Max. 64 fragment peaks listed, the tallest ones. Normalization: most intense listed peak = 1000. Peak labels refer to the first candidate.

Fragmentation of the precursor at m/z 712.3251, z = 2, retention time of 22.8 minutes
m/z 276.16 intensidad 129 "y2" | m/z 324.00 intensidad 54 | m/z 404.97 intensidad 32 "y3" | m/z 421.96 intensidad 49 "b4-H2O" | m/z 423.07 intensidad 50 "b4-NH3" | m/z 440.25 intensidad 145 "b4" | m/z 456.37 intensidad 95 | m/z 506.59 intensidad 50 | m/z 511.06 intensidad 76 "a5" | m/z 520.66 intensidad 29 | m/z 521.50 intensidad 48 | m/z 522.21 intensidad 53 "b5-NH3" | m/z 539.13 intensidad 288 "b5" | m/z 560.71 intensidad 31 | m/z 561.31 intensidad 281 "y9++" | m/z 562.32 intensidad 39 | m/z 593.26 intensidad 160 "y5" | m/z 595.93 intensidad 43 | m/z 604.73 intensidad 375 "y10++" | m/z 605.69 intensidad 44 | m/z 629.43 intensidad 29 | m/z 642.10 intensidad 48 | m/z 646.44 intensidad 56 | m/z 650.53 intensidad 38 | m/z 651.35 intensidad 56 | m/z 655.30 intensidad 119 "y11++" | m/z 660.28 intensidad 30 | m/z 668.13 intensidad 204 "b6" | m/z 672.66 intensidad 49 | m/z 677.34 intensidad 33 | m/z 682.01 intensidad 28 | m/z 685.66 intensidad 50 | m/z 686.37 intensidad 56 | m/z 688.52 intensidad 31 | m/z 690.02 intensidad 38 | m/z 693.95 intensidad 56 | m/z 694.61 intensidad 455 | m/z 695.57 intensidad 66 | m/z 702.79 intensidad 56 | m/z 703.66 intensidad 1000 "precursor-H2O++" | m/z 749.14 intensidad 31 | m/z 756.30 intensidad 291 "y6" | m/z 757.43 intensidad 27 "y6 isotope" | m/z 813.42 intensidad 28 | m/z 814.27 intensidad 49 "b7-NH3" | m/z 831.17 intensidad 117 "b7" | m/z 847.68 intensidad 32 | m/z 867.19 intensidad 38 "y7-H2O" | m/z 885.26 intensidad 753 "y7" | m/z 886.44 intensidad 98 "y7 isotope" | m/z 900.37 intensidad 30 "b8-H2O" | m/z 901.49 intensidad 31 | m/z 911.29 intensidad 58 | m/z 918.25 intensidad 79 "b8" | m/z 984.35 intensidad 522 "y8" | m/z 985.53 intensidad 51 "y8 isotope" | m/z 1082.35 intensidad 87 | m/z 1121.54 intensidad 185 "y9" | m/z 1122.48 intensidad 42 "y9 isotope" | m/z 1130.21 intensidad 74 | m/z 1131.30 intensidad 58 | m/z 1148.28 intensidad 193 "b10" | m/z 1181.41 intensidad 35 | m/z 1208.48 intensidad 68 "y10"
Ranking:
* NTSHVEYSTETR, 99%
Formula: C58H90N18O24 | Intensity explained: 73% | Termini: one end was not made by the enzyme | Order not fixed by the main ion series: T11-R12

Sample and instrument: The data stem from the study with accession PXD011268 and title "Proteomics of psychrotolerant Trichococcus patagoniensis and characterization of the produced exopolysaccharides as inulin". Organism: Trichococcus patagoniensis. The protein sample was treated with trypsin for digestion. The peptide ions were fragmented by CID; the mass spectrometer was LTQ Orbitrap. The fragment scans are low resolution (about ±0.5 m/z).